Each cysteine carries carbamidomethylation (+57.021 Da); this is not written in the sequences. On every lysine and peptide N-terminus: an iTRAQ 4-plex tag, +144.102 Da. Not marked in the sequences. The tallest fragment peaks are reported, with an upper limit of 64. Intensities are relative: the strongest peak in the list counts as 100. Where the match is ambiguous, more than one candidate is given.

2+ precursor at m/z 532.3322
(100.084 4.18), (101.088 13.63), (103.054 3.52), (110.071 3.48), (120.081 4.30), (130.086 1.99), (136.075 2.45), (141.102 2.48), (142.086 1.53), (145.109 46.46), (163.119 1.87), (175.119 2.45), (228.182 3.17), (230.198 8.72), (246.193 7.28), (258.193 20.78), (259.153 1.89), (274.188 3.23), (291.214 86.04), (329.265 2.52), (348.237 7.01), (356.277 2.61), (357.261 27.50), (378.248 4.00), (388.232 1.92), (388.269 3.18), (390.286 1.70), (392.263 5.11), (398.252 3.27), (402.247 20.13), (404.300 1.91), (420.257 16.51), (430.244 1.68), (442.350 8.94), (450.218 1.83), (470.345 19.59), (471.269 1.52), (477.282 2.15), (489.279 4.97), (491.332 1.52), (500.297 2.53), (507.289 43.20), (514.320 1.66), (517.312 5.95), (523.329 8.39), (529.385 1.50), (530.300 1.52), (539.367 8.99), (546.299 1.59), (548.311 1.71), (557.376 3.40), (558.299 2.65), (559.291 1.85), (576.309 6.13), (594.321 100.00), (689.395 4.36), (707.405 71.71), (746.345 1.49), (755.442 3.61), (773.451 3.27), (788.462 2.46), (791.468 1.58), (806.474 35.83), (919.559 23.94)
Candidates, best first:
  LVLSSEK [firm]
Mods: only the fixed ones
Chemical formula: C42[13C]6H86N10[15N]2O14
Monoisotopic mass: 1062.6528 Da
Matched intensity: 80%
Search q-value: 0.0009
Observed mass: 1062.650 Da
Stretches of unproven order: none
Interpreted peaks:
(100.084 4.18) (unknown), (101.088 13.63) (unknown), (103.054 3.52) (unknown), (110.071 3.48) (unknown), (120.081 4.30) (unknown), (130.086 1.99) (unknown), (136.075 2.45) (unknown), (141.102 2.48) (unknown), (142.086 1.53) (unknown), (145.109 46.46) (whole tag), (163.119 1.87) (unknown), (175.119 2.45) (unknown), (228.182 3.17) (unknown), (230.198 8.72) (a1), (246.193 7.28) (unknown), (258.193 20.78) (b1), (259.153 1.89) (unknown), (274.188 3.23) (y1-NH3), (291.214 86.04) (y1), (329.265 2.52) (a2), (348.237 7.01) (unknown), (356.277 2.61) (unknown), (357.261 27.50) (b2), (378.248 4.00) (unknown), (388.232 1.92) (unknown), (388.269 3.18) (unknown), (390.286 1.70) (unknown), (392.263 5.11) (unknown), (398.252 3.27) (unknown), (402.247 20.13) (y2-H2O), (404.300 1.91) (unknown), (420.257 16.51) (y2), (430.244 1.68) (unknown), (442.350 8.94) (a3), (450.218 1.83) (unknown), (470.345 19.59) (b3), (471.269 1.52) (unknown), (477.282 2.15) (unknown), (489.279 4.97) (y3-H2O), (491.332 1.52) (unknown), (500.297 2.53) (unknown), (507.289 43.20) (y3), (514.320 1.66) (unknown), (517.312 5.95) (unknown), (523.329 8.39) (prec-H2O^2), (529.385 1.50) (a4), (530.300 1.52) (unknown), (539.367 8.99) (b4-H2O), (546.299 1.59) (unknown), (548.311 1.71) (unknown), (557.376 3.40) (b4), (558.299 2.65) (unknown), (559.291 1.85) (unknown), (576.309 6.13) (y4-H2O), (594.321 100.00) (y4), (689.395 4.36) (y5-H2O), (707.405 71.71) (y5), (746.345 1.49) (unknown), (755.442 3.61) (b6-H2O), (773.451 3.27) (b6), (788.462 2.46) (y6-H2O), (791.468 1.58) (unknown), (806.474 35.83) (y6), (919.559 23.94) (unknown)

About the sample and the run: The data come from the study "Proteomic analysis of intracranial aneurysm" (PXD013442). Biological source: Homo sapiens. The study examines the proteomic basis of intracranial aneurysm formation, rupture and subsequent cerebral vasospasm. Pooled brain vessel tissue and serum from three patient subgroups with intracranial aneurysm and a control group without cerebrovascular disorder were compared by iTRAQ labelling, with each run holding all four groups. Experimental condition: material: brain vessel tissue; groups in itraq mix: control and three intracranial aneurysm subgroups (pooled). Protease: trypsin. How were the spectra acquired? On LTQ Orbitrap, using HCD.